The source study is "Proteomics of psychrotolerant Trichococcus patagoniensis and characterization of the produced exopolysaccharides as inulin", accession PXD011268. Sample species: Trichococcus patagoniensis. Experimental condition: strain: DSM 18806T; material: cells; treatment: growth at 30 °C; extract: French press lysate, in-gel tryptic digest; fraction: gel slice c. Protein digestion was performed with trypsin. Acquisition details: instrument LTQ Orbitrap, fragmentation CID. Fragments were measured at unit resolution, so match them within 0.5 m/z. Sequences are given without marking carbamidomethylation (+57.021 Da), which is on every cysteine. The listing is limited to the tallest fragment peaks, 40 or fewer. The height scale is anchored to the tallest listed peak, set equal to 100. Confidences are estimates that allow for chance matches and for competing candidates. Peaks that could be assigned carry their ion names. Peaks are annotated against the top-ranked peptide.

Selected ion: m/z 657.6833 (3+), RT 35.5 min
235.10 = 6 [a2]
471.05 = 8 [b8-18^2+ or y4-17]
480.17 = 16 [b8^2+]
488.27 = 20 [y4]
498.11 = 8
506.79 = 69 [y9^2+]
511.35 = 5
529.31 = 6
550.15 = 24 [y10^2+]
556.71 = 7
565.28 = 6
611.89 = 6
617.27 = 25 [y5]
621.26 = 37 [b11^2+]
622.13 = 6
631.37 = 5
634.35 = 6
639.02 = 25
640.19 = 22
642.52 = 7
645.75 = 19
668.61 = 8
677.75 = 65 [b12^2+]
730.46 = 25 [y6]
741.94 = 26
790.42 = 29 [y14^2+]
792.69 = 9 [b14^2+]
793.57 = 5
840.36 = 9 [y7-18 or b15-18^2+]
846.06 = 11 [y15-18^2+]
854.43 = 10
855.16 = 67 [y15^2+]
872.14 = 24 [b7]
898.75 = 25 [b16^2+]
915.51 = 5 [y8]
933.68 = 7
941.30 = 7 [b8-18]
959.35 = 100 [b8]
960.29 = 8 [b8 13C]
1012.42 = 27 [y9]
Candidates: {"DFENRPLSPGQIETIVR": 0.99}
Mods: none; Elemental formula: C86H139N25O28; Theoretical neutral mass: 1970.0221 Da; Share of listed intensity explained: 77%; Backbone bonds with an ion: 10 of 16; Source protein: FMN reductase (NADPH) (C8U37_1156, A0A2T5IGL7); Taxon: Trichococcus patagoniensis; Observed mass: 1970.028 Da; Order taken from the database: D1-F2, N4-L7, G10-Q11, I15-V16